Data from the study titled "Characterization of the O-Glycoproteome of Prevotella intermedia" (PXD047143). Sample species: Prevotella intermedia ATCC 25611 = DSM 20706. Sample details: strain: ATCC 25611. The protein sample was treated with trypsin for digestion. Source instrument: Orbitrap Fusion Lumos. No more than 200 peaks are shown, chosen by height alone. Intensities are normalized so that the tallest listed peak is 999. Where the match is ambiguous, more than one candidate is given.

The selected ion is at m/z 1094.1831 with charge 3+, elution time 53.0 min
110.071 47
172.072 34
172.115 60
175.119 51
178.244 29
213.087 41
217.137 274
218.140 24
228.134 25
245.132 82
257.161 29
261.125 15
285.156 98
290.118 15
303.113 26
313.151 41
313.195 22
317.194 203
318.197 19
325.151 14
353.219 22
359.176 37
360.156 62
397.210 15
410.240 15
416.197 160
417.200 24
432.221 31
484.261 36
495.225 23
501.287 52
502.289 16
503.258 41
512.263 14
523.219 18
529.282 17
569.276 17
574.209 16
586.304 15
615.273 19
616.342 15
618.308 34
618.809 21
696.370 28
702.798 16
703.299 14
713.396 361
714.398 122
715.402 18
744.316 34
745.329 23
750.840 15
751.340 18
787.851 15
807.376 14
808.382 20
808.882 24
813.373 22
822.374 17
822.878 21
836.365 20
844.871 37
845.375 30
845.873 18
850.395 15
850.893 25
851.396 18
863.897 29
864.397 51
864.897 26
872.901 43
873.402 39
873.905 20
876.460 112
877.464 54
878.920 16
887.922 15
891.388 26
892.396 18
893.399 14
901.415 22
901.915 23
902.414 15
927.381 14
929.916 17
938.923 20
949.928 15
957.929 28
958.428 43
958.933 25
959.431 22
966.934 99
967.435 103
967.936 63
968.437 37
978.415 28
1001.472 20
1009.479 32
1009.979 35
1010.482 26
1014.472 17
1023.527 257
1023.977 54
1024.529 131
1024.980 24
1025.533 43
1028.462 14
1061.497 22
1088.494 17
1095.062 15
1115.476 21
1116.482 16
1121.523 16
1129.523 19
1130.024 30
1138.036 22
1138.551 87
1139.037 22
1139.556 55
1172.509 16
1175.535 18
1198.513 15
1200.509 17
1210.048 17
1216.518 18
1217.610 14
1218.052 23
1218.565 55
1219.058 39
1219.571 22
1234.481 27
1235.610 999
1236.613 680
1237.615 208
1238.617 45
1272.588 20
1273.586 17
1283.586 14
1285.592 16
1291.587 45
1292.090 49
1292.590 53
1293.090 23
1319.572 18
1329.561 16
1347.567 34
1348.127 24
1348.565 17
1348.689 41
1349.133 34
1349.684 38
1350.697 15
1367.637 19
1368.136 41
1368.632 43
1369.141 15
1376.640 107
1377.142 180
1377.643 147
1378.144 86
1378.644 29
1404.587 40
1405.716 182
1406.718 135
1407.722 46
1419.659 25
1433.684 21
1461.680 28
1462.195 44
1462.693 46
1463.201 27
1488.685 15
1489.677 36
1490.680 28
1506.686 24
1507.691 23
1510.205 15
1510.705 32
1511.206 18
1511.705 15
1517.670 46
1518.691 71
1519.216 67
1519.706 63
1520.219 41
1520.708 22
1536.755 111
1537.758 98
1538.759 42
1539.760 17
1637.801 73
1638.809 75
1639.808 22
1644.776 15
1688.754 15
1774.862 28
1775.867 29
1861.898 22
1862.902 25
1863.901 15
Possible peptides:
1. MINGIGLFC[Carbamidomethyl]HEFSHTMGLPDFYPIADAAR: 99%
Theoretical neutral mass: 3279.5304 Da | Share of listed intensity explained: 77% | Cleavages seen: 25 of 28
Explained peaks: immonium H 110.07 | internal NG 172.07 | y1 175.12 | internal PD 213.09 | a2 217.14 | a2 isotope 218.14 | internal IN 228.13 | b2 245.13 | internal YP 261.13 | internal ING 285.16 | internal TMG 290.12 | y3 317.19 | y3 isotope 318.20 | b3 359.18 | internal PDF 360.16 | internal PIAD 397.21 | b4 416.20 | b4 isotope 417.20 | y4 432.22 | a5 501.29 | a5 isotope 502.29 | y5 503.26 | y9²⁺ 512.26 | internal PDFY 523.22 | b5 529.28 | b6-NH3 569.28 | internal FC[Carbamidomethyl]HE 574.21 | b6 586.30 | y6 616.34 | y11²⁺ 618.31 | y11²⁺ isotope 618.81 | y7-NH3 696.37 | y7 713.40 | y7 isotope 714.40 | y7 2nd isotope 715.40 | b13-NH3²⁺ 745.33 | b14-H2O²⁺ 813.37 | b14²⁺ 822.37 | b14²⁺ isotope 822.88 | b15-H2O²⁺ 863.90 | b15-NH3²⁺ 864.40 | b15-NH3²⁺ isotope 864.90 | b15²⁺ 872.90 | b15²⁺ isotope 873.40 | b15²⁺ 2nd isotope 873.91 | y8 876.46 | y8 isotope 877.46 | b16-NH3²⁺ 929.92 | b17-H2O²⁺ 957.93 | b17-NH3²⁺ 958.43 | b17-NH3²⁺ isotope 958.93 | b17-NH3²⁺ 2nd isotope 959.43 | b17²⁺ 966.93 | b17²⁺ isotope 967.44 | b17²⁺ 2nd isotope 967.94 | b17²⁺ 3rd isotope 968.44 | b18-H2O²⁺ 1014.47 | y9 1023.53 | y9 isotope 1024.53 | y9 2nd isotope 1025.53 | y10-NH3 1121.52 | b20²⁺ 1129.52 | b20²⁺ isotope 1130.02 | y20²⁺ 1138.04 | y10 1138.55 | y10 isotope 1139.56 | y21²⁺ 1218.05 | y11 1235.61 | y11 isotope 1236.61 | y11 2nd isotope 1237.62 | y11 3rd isotope 1238.62 | b11 1272.59 | b11 isotope 1273.59 | y22²⁺ 1291.59 | y22²⁺ isotope 1292.09 | y22²⁺ 2nd isotope 1292.59 | y22²⁺ 3rd isotope 1293.09 | y23²⁺ 1348.13 | y12 1348.69 | y12 isotope 1349.68 | y12 2nd isotope 1350.70 | y24-H2O²⁺ 1367.64 | y24-NH3²⁺ 1368.14 | y24-NH3²⁺ isotope 1368.63 | y24-NH3²⁺ 2nd isotope 1369.14 | y24²⁺ 1376.64 | y24²⁺ isotope 1377.14 | y24²⁺ 2nd isotope 1377.64 | y24²⁺ 3rd isotope 1378.14 | y13 1405.72 | y13 isotope 1406.72 | y13 2nd isotope 1407.72 | b12 1419.66 | y26²⁺ 1461.68 | b13-H2O 1488.69 | b13 1506.69 | b13 isotope 1507.69 | y27-NH3²⁺ 1510.21 | y27-NH3²⁺ isotope 1510.71 | y27-NH3²⁺ 2nd isotope 1511.21 | y27-NH3²⁺ 3rd isotope 1511.71 | y14 1536.76 | y14 isotope 1537.76 | y14 2nd isotope 1538.76 | y14 3rd isotope 1539.76 | y15 1637.80 | y15 isotope 1638.81 | y15 2nd isotope 1639.81 | y16 1774.86 | y16 isotope 1775.87 | y17 1861.90 | y17 isotope 1862.90 | y17 2nd isotope 1863.90